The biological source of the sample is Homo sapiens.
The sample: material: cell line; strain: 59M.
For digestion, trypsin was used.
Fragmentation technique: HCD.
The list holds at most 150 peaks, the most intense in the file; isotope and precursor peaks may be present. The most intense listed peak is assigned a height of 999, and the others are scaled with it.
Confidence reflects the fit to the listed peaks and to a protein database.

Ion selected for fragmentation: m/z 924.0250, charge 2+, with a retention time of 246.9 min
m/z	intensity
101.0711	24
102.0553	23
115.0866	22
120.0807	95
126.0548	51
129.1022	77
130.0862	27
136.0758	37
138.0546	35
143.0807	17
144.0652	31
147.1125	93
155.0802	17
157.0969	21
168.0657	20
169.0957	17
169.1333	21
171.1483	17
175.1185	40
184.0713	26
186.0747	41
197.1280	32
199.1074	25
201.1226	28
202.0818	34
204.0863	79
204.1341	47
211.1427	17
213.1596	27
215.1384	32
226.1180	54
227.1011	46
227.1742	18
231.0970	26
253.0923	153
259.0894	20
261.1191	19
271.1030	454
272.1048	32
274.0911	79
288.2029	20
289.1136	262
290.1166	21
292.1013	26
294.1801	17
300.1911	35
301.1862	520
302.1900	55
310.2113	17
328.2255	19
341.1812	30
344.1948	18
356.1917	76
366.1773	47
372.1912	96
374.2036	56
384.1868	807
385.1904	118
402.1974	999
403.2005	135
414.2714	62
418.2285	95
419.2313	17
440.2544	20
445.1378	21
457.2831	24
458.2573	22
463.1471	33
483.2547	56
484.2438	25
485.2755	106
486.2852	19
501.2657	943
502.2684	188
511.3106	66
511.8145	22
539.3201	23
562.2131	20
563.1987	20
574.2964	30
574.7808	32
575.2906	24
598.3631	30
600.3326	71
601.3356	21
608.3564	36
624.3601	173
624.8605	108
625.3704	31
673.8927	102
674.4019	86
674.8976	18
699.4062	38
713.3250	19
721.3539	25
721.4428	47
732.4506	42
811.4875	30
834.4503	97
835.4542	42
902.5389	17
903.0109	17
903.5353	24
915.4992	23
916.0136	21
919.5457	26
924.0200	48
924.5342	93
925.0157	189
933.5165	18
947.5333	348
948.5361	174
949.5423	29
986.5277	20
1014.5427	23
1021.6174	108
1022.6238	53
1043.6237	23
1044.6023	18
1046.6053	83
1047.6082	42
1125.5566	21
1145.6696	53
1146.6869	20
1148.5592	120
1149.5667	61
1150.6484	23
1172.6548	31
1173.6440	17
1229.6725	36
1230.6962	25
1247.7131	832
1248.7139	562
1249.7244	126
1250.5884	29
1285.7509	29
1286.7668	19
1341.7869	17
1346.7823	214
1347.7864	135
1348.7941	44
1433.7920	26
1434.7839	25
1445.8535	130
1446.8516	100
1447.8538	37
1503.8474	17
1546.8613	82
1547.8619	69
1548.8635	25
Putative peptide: (+43.01)-GTSIVVPEPLHFLLPGK [almost certain]
Modified residues: carbamylation on the N-terminus
Monoisotopic mass: 1846.0353 Da
Precursor error: +0.1 ppm
Intensity explained: 69%
Protein match: Ufm1-specific protease 2 (UFSP2, Q9NUQ7)
Order taken from the database: G1-T2, P7-E8, P9-L10, H11-L13
Peak labels:
102.0553 imm E
120.0807 imm F
129.1022 y1-H2O
130.0862 y1-NH3
147.1125 y1
155.0802 internal-PG
169.1333 internal-VP-CO
184.0713 b2-H2O
197.1280 internal-VP
199.1074 internal-PE-CO
201.1226 internal-SI
202.0818 b2
204.1341 y2
211.1427 internal-PL
213.1596 internal-IV
227.1011 internal-PE
227.1742 internal-LL
261.1191 a3
271.1030 b3-H2O
272.1048 b3-H2O iso1
289.1136 b3
290.1166 b3 iso1
300.1911 internal-SIV
301.1862 y3
302.1900 y3 iso1
374.2036 a4
384.1868 b4-H2O
385.1904 b4-H2O iso1
402.1974 b4
403.2005 b4 iso1
414.2714 y4
483.2547 b5-H2O
501.2657 b5
502.2684 b5 iso1
511.3106 y9 2+
511.8145 y9 2+ iso1
574.2964 internal-PEPLH
600.3326 b6
601.3356 b6 iso1
608.3564 internal-PLHFL
624.3601 y11 2+
624.8605 y11 2+ iso1
673.8927 y12 2+
721.4428 internal-PLHFLL
811.4875 y7
924.0200 prec 2+
1021.6174 y9
1022.6238 y9 iso1
1230.6962 y11-NH3
1247.7131 y11
1248.7139 y11 iso1
1249.7244 y11 iso2
1346.7823 y12
1347.7864 y12 iso1
1348.7941 y12 iso2
1445.8535 y13
1446.8516 y13 iso1
1447.8538 y13 iso2
1546.8613 b14
1547.8619 b14 iso1
1548.8635 b14 iso2